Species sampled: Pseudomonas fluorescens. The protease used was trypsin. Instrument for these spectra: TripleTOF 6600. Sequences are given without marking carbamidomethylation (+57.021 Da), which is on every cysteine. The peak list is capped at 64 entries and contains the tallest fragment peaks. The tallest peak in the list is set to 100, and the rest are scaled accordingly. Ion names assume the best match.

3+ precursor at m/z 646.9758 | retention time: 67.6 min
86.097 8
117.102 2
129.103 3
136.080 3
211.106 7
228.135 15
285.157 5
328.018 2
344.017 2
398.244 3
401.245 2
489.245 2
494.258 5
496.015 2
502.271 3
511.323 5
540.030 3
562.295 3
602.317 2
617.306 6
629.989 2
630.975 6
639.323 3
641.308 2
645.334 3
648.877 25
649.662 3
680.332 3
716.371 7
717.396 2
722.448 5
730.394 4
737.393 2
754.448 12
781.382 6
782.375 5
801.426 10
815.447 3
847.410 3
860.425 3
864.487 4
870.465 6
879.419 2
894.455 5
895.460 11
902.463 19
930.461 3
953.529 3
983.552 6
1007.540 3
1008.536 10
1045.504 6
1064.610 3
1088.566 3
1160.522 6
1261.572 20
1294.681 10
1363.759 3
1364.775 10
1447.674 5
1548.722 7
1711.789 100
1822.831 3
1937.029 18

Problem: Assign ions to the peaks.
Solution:
* 502.27 = y4
* 617.31 = y5 +D
* 730.39 = y6 +L
* 801.43 = y7 +A
* 930.46 = y8 +E
* 1045.50 = y9 +D
* 1160.52 = y10 +D
* 1261.57 = y11 +T
* 1447.67 = y13 +SV
* 1548.72 = y14 +T
* 1711.79 = y15 +Y
* 228.14 = b2 +VQ
* 129.10 = y1-H2O
* 1822.83 = y16-NH3
* 211.11 = b2-NH3
* 641.31 = precursor-NH3^3
* 86.10 = immonium L/I

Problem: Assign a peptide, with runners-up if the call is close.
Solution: VQYTSVTDDEALDAFHK
Estimated probability: 0.99
Alternative assignments: n/a

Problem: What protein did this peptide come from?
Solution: Tryptophan synthase beta chain (trpB, C3K569), residues 332 to 348.